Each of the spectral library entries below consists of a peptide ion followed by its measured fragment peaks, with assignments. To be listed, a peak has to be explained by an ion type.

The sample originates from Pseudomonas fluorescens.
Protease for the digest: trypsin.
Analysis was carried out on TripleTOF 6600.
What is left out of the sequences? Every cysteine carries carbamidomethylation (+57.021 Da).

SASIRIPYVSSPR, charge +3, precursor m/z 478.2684
86.098   2 Imm-L/I
131.084   8 a2+
159.079   7 b2+
359.206   1 y3+
446.239   22 y4+
515.299   4 b5+
537.806   2 b10++
545.306   15 y5+
628.382   5 b6+
708.368   4 y6+
725.440   1 b7+
805.424   7 y7+
860.504   2 a8+
888.496   16 b8+
987.572   2 b9+
1187.692   6 y10+
1274.731   100 y11+
1345.767   3 y12+
Chance of being right: 99%

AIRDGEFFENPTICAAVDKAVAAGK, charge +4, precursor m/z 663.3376
86.097   3 Imm-L/I
102.054   2 Imm-E
120.082   16 Imm-F
171.111   1 internal AV
199.110   1 internal PT
204.134   2 y2+
277.121   1 internal EF
346.211   2 y4+
445.276   1 y5+
516.314   2 y6+
642.319   27 b6+
644.408   1 y7+
727.392   2 y15-H2O++
759.435   3 y8+
761.391   8 a7+
771.371   2 b7-H2O+
789.387   63 b7+
793.422   18 y16++
857.942   6 y17++
908.462   7 a8+
918.444   2 b8-H2O+
929.542   3 y10+
936.460   32 b8+
1000.570   6 y11+
1037.502   3 a9+
1065.500   35 b9+
1160.611   6 y12+
1179.543   25 b10+
1273.694   2 y13+
1374.747   5 y14+
1471.794   100 y15+
1585.833   1 y16+
1697.860   5 y17-NH3+
2650.338   64 prec+
Chance of being right: 99%

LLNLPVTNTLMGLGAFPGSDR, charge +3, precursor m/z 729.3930
86.098   15 Imm-L/I
120.080   3 Imm-F
175.119   2 y1+
199.181   2 a2+
227.176   2 b2+
266.129   1 y5++
341.221   12 b3+
434.200   1 y4+
454.304   8 b4+
531.251   57 y5+
650.422   3 b6+
678.318   28 y6+
749.356   25 y7+
806.379   100 y8+
919.463   7 y9+
948.558   2 b9-H2O+
949.547   5 b9-NH3+
966.559   15 b9+
976.486   50 y10+
1061.625   2 b10-H2O+
1079.646   9 b10+
1107.533   17 y11+
1193.664   2 b11-NH3+
1210.687   4 b11+
1250.672   3 b12-NH3+
1267.702   26 b12+
1437.814   6 b14+
1508.843   6 b15+
1732.886   5 y17+
Chance of being right: 99%